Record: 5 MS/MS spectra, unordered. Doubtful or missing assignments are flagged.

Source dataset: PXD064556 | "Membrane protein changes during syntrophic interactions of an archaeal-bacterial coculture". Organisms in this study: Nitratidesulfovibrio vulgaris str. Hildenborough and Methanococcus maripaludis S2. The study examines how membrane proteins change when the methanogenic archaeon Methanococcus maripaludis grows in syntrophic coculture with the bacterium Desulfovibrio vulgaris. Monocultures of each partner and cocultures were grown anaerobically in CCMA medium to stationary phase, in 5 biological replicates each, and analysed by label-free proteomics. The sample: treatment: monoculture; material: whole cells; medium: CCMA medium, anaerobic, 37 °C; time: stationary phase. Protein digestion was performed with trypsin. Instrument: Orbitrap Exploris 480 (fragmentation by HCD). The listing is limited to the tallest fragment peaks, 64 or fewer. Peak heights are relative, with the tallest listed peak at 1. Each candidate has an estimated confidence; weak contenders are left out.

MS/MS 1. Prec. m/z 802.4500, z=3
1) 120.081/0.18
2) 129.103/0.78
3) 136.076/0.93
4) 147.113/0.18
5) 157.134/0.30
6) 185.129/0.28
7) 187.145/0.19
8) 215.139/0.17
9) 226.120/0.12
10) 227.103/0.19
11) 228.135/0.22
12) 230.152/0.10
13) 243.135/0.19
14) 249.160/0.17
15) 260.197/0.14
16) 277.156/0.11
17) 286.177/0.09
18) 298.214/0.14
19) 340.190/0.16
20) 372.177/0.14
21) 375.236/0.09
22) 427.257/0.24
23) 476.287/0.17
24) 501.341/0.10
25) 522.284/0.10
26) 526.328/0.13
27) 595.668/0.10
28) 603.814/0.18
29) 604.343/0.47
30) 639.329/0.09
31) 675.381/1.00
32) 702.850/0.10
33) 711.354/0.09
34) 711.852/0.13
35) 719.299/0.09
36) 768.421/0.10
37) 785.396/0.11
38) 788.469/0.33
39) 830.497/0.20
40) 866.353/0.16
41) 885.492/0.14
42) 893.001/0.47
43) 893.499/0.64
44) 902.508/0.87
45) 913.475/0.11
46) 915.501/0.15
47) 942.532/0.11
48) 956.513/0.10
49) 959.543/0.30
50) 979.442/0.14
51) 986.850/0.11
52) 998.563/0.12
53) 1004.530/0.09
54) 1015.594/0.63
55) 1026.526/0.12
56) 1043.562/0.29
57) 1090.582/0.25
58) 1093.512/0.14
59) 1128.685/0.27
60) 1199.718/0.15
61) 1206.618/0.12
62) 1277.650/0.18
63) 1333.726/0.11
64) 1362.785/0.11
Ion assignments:
| m/z | ion |
|---|---|
| 120.081 | immonium F |
| 136.076 | immonium Y |
| 157.134 | a2 |
| 185.129 | b2 |
| 215.139 | internal-LE-CO |
| 228.135 | internal-VQ |
| 243.135 | internal-LE |
| 298.214 | b3 |
| 375.236 | y3 |
| 427.257 | b4 |
| 476.287 | y4 |
| 526.328 | b5 |
| 604.343 | y5 |
| 675.381 | y6 |
| 768.421 | b7 |
| 788.469 | y7 |
| 885.492 | y8-NH3 |
| 902.508 | y8 |
| 915.501 | b8 |
| 998.563 | y9-NH3 |
| 1015.594 | y9 |
| 1026.526 | b9-NH3 |
| 1043.562 | b9 |
| 1128.685 | y10 |
| 1199.718 | y11 |
| 1206.618 | b10 |
| 1277.650 | b11 |
| 1362.785 | y12 |
Putative peptide: AILEVQNFQYAIINLAQTSLR
P(correct): 99%
Close rivals: none found

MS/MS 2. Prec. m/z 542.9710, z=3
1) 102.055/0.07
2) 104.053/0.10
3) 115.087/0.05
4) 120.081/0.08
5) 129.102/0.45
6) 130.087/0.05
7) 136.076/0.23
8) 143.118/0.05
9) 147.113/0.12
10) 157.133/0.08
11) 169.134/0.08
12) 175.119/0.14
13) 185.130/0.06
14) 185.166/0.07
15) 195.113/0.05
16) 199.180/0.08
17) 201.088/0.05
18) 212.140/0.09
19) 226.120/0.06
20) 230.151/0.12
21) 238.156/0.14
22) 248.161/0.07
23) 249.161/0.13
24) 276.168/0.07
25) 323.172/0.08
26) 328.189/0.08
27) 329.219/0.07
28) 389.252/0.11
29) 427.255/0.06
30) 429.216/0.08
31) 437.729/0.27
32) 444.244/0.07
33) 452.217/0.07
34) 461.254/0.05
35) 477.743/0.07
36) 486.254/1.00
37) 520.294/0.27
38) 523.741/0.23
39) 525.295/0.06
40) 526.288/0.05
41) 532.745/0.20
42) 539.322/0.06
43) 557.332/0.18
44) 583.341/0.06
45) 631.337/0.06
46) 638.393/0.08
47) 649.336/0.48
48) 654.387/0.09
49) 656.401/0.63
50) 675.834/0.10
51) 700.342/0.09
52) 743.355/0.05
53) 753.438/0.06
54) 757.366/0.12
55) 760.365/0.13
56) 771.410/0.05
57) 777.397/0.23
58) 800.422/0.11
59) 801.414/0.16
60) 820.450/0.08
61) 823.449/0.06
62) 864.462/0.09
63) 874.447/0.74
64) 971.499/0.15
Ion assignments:
| m/z | ion |
|---|---|
| 102.055 | immonium E |
| 104.053 | immonium M |
| 175.119 | y1 |
| 195.113 | internal-PP |
| 212.140 | b2-H2O |
| 226.120 | internal-PQ |
| 230.151 | b2 |
| 276.168 | y2 |
| 323.172 | internal-PPQ |
| 328.189 | internal-VID |
| 329.219 | b3 |
| 389.252 | y3 |
| 427.255 | internal-VIDV |
| 429.216 | y7-NH3^2 |
| 437.729 | y7^2 |
| 452.217 | internal-PPQE |
| 477.743 | y8-NH3^2 |
| 486.254 | y8^2 |
| 520.294 | y4 |
| 539.322 | b5-H2O |
| 557.332 | b5 |
| 638.393 | b6-H2O |
| 649.336 | y5 |
| 656.401 | b6 |
| 760.365 | y6-NH3 |
| 777.397 | y6 |
| 874.447 | y7 |
| 971.499 | y8 |
Putative peptide: TKVIDVPPQEMITR
P(correct): 99%
Close rivals: none found

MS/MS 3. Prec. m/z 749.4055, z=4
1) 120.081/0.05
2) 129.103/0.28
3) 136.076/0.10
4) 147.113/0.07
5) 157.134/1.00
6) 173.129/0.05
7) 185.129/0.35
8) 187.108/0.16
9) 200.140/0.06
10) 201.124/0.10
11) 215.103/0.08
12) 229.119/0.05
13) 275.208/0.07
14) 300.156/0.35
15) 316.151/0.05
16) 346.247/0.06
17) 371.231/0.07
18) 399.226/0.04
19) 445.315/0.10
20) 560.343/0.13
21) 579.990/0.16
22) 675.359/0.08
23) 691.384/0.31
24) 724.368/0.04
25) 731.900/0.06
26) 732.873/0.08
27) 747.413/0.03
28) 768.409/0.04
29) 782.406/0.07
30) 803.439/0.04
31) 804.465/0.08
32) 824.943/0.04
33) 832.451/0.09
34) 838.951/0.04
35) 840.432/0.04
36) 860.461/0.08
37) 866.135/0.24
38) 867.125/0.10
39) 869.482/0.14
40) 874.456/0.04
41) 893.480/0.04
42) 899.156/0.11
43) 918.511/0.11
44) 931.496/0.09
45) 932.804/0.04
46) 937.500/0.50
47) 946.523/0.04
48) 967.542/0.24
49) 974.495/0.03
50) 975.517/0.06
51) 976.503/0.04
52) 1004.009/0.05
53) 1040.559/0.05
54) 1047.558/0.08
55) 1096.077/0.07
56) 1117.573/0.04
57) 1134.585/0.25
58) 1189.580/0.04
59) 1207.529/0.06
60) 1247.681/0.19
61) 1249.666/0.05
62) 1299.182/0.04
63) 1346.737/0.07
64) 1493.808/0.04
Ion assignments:
| m/z | ion |
|---|---|
| 120.081 | immonium F |
| 129.103 | y1-H2O |
| 147.113 | y1 |
| 157.134 | a2 |
| 173.129 | internal-VT-CO |
| 185.129 | b2 |
| 187.108 | internal-DV-CO |
| 200.140 | internal-AK |
| 201.124 | internal-VT |
| 215.103 | internal-DV |
| 229.119 | internal-LD |
| 275.208 | y2 |
| 300.156 | b3 |
| 316.151 | internal-DVT |
| 346.247 | y3 |
| 371.231 | a4 |
| 399.226 | b4 |
| 445.315 | y4 |
| 560.343 | y5 |
| 691.384 | y6 |
| 747.413 | y13^2 |
| 803.439 | y21^3 |
| 804.465 | y7 |
| 824.943 | b15^2 |
| 832.451 | y22^3 |
| 866.135 | y23^3 |
| 874.456 | b16^2 |
| 899.156 | y24^3 |
| 918.511 | y8 |
| 937.500 | y25^3 |
| 976.503 | y17^2 |
| 1040.559 | y18^2 |
| 1047.558 | y9 |
| 1096.077 | b20^2 |
| 1117.573 | y10-NH3 |
| 1134.585 | y10 |
| 1247.681 | y11 |
| 1346.737 | y12 |
| 1493.808 | y13 |
Putative peptide: ALDVTSNTLKDNTKFVISENIMDVAKK
P(correct): 50%
Close rivals: ALDVTSNTLKDNTKFVISENLMDVAKK (confidence 50%)

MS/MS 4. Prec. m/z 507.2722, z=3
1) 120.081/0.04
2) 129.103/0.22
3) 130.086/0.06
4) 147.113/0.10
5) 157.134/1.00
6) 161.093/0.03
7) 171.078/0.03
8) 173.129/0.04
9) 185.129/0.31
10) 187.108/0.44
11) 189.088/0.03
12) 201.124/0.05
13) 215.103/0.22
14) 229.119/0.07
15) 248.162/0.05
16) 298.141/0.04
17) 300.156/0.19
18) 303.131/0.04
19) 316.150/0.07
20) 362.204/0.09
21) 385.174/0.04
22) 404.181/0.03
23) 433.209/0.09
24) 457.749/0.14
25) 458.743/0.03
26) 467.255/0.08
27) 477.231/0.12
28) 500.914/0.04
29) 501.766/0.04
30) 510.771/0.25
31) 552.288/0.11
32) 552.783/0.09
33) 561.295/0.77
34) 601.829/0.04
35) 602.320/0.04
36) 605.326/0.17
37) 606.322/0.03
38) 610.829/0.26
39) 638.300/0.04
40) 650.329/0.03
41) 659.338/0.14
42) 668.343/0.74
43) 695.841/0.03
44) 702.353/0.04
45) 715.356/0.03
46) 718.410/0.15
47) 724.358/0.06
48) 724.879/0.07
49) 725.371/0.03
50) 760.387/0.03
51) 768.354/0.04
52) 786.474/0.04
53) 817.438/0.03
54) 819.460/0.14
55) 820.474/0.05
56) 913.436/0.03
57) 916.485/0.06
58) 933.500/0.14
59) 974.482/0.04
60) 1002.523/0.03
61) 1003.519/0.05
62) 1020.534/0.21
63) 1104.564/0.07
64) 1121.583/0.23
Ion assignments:
| m/z | ion |
|---|---|
| 129.103 | y1-H2O |
| 130.086 | y1-NH3 |
| 147.113 | y1 |
| 157.134 | a2 |
| 161.093 | internal-TS-CO |
| 171.078 | internal-TS-H2O |
| 173.129 | internal-VT-CO |
| 185.129 | b2 |
| 187.108 | internal-DV-CO |
| 189.088 | internal-TS |
| 201.124 | internal-VT |
| 215.103 | internal-DV |
| 229.119 | internal-LD |
| 248.162 | y2 |
| 298.141 | internal-DVT-H2O |
| 300.156 | b3 |
| 303.131 | internal-TSN |
| 316.150 | internal-DVT |
| 362.204 | y3 |
| 404.181 | internal-TSNT |
| 458.743 | y8-NH3^2 |
| 467.255 | y8^2 |
| 477.231 | y4 |
| 501.766 | y9-H2O^2 |
| 510.771 | y9^2 |
| 552.288 | y10-H2O^2 |
| 552.783 | y10-NH3^2 |
| 561.295 | y10^2 |
| 601.829 | y11-H2O^2 |
| 602.320 | y11-NH3^2 |
| 605.326 | y5 |
| 610.829 | y11^2 |
| 659.338 | y12-H2O^2 |
| 668.343 | y12^2 |
| 718.410 | y6 |
| 724.879 | y13^2 |
| 819.460 | y7 |
| 933.500 | y8 |
| 1002.523 | y9-H2O |
| 1020.534 | y9 |
| 1104.564 | y10-NH3 |
| 1121.583 | y10 |
Putative peptide: ALDVTSNTLKDNTK
P(correct): 99%
Close rivals: none found

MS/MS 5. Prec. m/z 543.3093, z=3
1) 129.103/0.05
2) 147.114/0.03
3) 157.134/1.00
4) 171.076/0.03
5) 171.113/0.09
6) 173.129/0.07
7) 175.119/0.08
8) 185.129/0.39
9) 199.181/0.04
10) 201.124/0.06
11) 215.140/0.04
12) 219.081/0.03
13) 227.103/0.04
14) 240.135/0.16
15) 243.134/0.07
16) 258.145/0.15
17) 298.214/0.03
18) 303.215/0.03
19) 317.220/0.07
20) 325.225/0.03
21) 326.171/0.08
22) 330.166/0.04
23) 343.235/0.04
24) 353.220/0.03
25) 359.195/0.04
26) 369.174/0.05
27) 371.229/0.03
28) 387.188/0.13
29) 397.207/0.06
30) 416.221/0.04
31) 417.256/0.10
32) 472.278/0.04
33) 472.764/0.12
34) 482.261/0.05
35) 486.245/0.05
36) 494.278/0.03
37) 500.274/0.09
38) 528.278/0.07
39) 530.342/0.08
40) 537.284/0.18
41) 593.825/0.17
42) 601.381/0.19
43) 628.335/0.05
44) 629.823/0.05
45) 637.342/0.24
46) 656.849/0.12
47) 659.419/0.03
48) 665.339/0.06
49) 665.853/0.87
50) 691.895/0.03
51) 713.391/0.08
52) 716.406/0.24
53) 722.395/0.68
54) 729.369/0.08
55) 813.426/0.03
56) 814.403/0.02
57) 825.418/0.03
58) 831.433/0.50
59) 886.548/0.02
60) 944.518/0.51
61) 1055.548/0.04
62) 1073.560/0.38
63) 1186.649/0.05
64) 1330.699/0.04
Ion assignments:
| m/z | ion |
|---|---|
| 157.134 | a2 |
| 171.113 | internal-IG |
| 173.129 | internal-SL-CO |
| 175.119 | y1 |
| 185.129 | b2 |
| 201.124 | internal-SL |
| 215.140 | internal-LE-CO |
| 240.135 | internal-IGS-H2O |
| 243.134 | internal-LE |
| 258.145 | internal-IGS |
| 298.214 | b3 |
| 303.215 | y2 |
| 330.166 | internal-SLE |
| 371.229 | internal-IIGS |
| 387.188 | internal-GSLE |
| 416.221 | y7^2 |
| 417.256 | y3 |
| 472.764 | y8^2 |
| 528.278 | y9-H2O^2 |
| 530.342 | y4 |
| 537.284 | y9^2 |
| 593.825 | y10^2 |
| 601.381 | y5 |
| 628.335 | y11-H2O^2 |
| 637.342 | y11^2 |
| 656.849 | y12-H2O^2 |
| 665.853 | y12^2 |
| 713.391 | y13-H2O^2 |
| 716.406 | y6 |
| 722.395 | y13^2 |
| 813.426 | y7-H2O |
| 814.403 | y7-NH3 |
| 831.433 | y7 |
| 944.518 | y8 |
| 1055.548 | y9-H2O |
| 1073.560 | y9 |
| 1186.649 | y10 |
| 1330.699 | y12 |
Putative peptide: AIIGSLELDDALNKR
P(correct): 99%
Close rivals: none found